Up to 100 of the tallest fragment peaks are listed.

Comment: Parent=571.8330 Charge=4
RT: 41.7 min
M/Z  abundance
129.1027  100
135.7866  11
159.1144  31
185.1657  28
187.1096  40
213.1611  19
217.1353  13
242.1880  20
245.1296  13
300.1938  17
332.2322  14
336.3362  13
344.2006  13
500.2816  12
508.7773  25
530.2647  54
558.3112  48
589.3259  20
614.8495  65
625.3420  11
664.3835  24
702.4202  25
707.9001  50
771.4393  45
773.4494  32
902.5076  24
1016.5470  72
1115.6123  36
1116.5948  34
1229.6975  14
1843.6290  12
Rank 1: LKPFVADVSVIVNEAIEQGKK
Posterior probability: 0.99
Formula: C104H174N26O31 | Theoretical neutral mass: 2283.2838 Da | Precursor error: +8.3 ppm | Matched intensity: 89% | Bonds covered: 12 of 20 | Protein match: Adenylosuccinate synthetase (purA, A0A1M6D4E7) | Observed mass: 2283.303 Da
Labelled peaks: 129.1027 = y1-H2O, 1016.5470 = y9, 614.8495 = y11²⁺, 530.2647 = internal PFVAD, 707.9001 = y13²⁺, 558.3112 = y10²⁺, 771.4393 = b7, 187.1096 = internal VS, 1115.6123 = y10, 773.4494 = y7, 159.1144 = internal VS-CO, 185.1657 = internal VI-CO, 702.4202 = y6, 508.7773 = y9²⁺, 902.5076 = y8, 664.3835 = y12²⁺, 242.1880 = b2, 589.3259 = y5, 213.1611 = internal VI, 300.1938 = internal SVI, 332.2322 = y3, 217.1353 = internal PF-CO, 344.2006 = internal PFV, 245.1296 = internal PF

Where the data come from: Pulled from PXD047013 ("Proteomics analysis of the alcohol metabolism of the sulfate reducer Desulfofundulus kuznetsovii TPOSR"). The sample originates from Desulfofundulus sp. TPOSR. Sample details: strain: TPOSR (DSM 110707); genome: GCF_011393055.1; material: cells; treatment: lactate (20 mM) as electron donor; time: mid-exponential phase. Digested with trypsin. Fragmentation was carried out by HCD, with Orbitrap Exploris 480 as the instrument.